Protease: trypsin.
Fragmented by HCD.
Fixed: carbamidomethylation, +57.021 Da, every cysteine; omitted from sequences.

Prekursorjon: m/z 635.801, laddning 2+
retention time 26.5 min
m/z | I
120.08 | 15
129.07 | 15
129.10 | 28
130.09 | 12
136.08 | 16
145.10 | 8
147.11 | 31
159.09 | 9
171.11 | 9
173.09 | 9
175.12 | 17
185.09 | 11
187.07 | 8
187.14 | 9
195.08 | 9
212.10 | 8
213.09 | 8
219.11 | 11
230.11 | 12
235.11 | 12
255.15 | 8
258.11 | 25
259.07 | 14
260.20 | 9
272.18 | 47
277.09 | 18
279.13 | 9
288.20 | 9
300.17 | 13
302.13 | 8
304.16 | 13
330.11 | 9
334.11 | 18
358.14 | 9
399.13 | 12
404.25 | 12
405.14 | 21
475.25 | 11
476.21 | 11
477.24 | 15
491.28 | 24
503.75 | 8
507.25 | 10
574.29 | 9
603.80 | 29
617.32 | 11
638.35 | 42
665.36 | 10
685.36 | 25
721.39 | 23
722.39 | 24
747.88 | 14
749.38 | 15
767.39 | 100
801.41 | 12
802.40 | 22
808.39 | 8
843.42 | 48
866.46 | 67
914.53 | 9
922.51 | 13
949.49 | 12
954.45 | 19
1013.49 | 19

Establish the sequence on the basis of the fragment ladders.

A precursor at m/z 635.801 with charge 2+ means a neutral mass of 1269.587 Da.

The y ions, taken from the C-terminus, build up from water plus a proton (19.018):
y1 147.11: +128.09 = K
y2 260.20: +113.09 = L/I
y4 404.25: +144.05 = perhaps G + S (order unknown)
y5 491.28: +87.03 = S
y6 638.35: +147.07 = F
y7 767.39: +129.04 = E
y8 866.46: +99.07 = V
y9 1013.49: +147.03 = M(+15.99)
Step from the last y ion to MH+: 257.10 = perhaps A + W, or E + Q (order unknown)

Series: b; read from: N-terminus; start: a proton (1.007):
b 129.07: +128.06 = perhaps Q, or A + G (order unknown)
b 258.11: +129.04 = E
b 405.14: +147.03 = M(+15.99)

That gives <128.06>EM(+15.99)VEFS<144.05>LK; these steps do not settle the rest. Any L could be I.

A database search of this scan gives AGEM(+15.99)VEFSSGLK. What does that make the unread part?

128.06 Da is AG, whose residues add up to 128.059.
144.05 Da is SG, whose residues add up to 144.053.
Whole peptide: calculated 1269.591 Da, measured 1269.587.

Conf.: secure
What each peak is: y1 +K (147.11); y2 +L (260.20); y4 +SG (404.25); y5 +S (491.28); y6 +F (638.35); y7 +E (767.39); y8 +V (866.46); y9 +M(+15.99) (1013.49); y9 2+ (507.25); b2 +AG (129.07); b3 +E (258.11); b4 +M(+15.99) (405.14); y1-H2O (129.10); y1-NH3 (130.09); y7-H2O (749.38); y9-CH4SO (949.49); y9-CH4SO 2+ (475.25); a3 (230.11); p-CH4SO 2+ (603.80); GEM(+15.99) internal (334.11); imm F (120.08)